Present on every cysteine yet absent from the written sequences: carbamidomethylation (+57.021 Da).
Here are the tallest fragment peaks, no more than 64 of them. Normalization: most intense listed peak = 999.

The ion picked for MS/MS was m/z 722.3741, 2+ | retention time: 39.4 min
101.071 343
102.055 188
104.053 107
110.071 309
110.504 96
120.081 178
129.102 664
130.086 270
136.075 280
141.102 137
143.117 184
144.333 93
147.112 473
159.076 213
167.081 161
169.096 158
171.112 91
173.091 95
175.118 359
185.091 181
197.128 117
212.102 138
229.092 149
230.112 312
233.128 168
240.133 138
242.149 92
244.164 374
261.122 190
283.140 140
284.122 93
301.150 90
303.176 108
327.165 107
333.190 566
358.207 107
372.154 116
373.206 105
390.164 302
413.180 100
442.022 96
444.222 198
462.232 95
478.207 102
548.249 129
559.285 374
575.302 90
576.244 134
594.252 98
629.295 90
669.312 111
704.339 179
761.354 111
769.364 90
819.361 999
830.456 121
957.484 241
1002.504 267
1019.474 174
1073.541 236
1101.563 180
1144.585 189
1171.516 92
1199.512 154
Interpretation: TGAAAAGNGVVVEEAK [0.90]
Modifications: none | Chemical formula: C60H102N18O23 | Monoisotopic mass: 1442.7365 Da | Intensity explained: 21% | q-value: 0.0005 | Protein match: ATP-dependent RNA helicase DHX29 (DHX29, A0A671V593)
Annotated peaks: y1 (147.112), y5 (575.302), y8 (830.456), b2 (159.076), b3 (230.112), b4 (301.150), y1-H2O (129.102), y1-NH3 (130.086), b3-H2O (212.102), b4-H2O (283.140), immonium E (102.055)

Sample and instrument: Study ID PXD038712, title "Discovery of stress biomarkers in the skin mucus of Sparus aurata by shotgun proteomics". Species of origin: Sparus aurata. Digestion protease: trypsin. The data come from Q Exactive.